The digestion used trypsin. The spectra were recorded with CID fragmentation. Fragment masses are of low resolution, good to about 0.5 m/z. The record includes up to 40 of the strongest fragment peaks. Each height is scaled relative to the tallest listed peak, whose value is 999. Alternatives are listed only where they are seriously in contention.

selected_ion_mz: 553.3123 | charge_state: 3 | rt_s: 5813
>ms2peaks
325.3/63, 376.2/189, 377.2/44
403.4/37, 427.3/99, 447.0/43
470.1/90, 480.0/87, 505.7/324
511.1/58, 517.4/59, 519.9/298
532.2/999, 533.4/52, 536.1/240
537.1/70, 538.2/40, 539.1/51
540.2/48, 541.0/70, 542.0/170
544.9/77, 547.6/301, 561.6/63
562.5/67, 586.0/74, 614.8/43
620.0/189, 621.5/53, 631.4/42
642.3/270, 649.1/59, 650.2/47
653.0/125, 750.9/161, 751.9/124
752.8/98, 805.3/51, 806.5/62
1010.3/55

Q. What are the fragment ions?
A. 376.2 = y1, 532.2 = y2, 427.3 = y5++, 505.7 = y6++, 562.5 = y7++, 649.1 = b4, 805.3 = b5, 642.3 = b9++, 547.6 = p-H2O+++, 377.2 = y1 isotope

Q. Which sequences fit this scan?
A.
1) (tmt)-SSMNRSSFRK(tmt) | 98%

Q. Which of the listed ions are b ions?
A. b4, b5 and b9.

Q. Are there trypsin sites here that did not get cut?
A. 2: after R5 and R9.

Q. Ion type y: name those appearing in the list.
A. y1, y2, y5, y6 and y7.

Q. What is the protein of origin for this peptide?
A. Dedicator of cytokinesis protein 6 (Dock6, Q8VDR9, Mus musculus), residues 2068 to 2077.